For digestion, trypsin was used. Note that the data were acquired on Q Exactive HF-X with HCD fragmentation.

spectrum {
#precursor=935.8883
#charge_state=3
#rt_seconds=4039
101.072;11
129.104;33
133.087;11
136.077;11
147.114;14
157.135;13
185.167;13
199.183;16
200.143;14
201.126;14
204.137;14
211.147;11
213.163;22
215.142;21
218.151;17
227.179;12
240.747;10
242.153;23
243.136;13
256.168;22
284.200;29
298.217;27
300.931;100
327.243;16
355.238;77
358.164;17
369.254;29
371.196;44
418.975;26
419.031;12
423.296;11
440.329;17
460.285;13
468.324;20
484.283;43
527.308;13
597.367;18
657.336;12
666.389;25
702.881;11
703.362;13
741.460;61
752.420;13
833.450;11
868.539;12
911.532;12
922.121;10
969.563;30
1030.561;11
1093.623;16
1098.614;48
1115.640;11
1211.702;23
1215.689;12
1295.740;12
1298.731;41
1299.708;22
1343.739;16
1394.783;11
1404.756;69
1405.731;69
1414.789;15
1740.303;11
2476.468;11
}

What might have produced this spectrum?
LEQIISIAKPAMVISIEDLPIALEAK
Confidence: confident, 99%

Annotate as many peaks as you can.
147.114 [y1 +K], 218.151 [y2 +A], 460.285 [y4 +LE], 741.460 [y7 +PIA], 969.563 [y9 +DL], 1098.614 [y10 +E], 1211.702 [y11 +I], 1298.731 [y12 +S], 243.136 [b2 +LE], 371.196 [b3 +Q], 484.283 [b4 +I], 597.367 [b5 +I], 1295.740 [b12], 129.104 [y1-H2O], 200.143 [y2-H2O], 201.126 [y2-NH3], 1394.783 [y13-NH3], 666.389 [b6-H2O], 215.142 [a2], 298.217 [internal-IAL], 355.238 [internal-QII], 358.164 [internal-IED], 101.072 [imm(Q)]

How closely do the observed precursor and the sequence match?
The deviation from the calculated m/z of 935.8730 is +16.3 ppm.

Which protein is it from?
D-alanine--D-alanyl carrier protein ligase (dltA, A0AAW8RBK6, Carnobacterium divergens), residues 93 to 118.

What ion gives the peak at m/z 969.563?
Peak m/z 969.563 -> y9: the last 9 residues (DLPIALEAK), charge 1+.